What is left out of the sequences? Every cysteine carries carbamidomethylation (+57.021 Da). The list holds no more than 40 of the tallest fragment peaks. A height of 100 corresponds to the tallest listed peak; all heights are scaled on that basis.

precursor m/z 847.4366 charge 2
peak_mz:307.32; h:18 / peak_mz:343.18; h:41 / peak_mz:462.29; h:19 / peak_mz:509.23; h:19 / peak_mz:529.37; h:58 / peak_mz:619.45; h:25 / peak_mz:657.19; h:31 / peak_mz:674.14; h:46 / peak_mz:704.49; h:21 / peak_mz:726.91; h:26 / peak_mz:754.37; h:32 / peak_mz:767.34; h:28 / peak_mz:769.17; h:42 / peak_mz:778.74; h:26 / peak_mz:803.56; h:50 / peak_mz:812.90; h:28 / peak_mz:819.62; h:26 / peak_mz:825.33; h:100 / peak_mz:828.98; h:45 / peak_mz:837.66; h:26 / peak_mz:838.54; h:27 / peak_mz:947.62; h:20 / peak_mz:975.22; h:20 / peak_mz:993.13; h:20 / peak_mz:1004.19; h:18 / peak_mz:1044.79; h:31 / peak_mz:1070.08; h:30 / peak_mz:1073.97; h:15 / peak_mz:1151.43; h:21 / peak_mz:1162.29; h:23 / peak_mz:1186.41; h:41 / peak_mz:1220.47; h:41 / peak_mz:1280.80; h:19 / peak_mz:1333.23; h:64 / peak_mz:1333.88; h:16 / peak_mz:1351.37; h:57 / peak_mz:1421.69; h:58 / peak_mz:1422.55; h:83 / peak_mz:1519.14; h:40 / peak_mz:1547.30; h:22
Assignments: no assignments
Best match: unassigned

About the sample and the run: Organism(s): Homo sapiens. Sample details: strain: MCF-7; material: cells; extract: immunoprecipitate, in-gel trypsin digest. Peptides were produced with trypsin as the protease. Low-resolution MS/MS; allow 0.5 m/z on fragment masses.